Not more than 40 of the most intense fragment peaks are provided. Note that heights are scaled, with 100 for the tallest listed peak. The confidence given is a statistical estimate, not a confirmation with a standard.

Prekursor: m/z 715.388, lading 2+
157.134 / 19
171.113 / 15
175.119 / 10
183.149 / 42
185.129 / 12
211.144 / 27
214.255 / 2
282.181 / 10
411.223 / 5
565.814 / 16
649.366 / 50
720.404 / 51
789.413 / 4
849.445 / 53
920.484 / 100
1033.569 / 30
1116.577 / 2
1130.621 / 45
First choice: LGEPLAEAPTYLR (confidence 0.99)
Chemical formula: C65H104N16O20
Calculated mass: 1428.7613 Da
Bonds covered: 8 of 12
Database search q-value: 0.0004
Precursor neutral mass: 1428.761 Da
Order taken from the database: L1-G2, P9-L12
Fragment annotation: 920.484 y8, 849.445 y7, 720.404 y6, 649.366 y5, 1130.621 y10, 183.149 internal-PL-CO, 1033.569 y9, 211.144 internal-PL, 157.134 internal-LA-CO, 565.814 y10++, 171.113 b2, 185.129 internal-LA, 282.181 internal-PLA, 175.119 y1, 411.223 internal-EPLA

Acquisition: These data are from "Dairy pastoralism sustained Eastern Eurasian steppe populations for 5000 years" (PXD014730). Sample details: organism: Homo sapiens (ancient); material: dental calculus; extract: demineralized, SP3 protein extraction. Protease for the digest: trypsin. Instrument used: Q Exactive.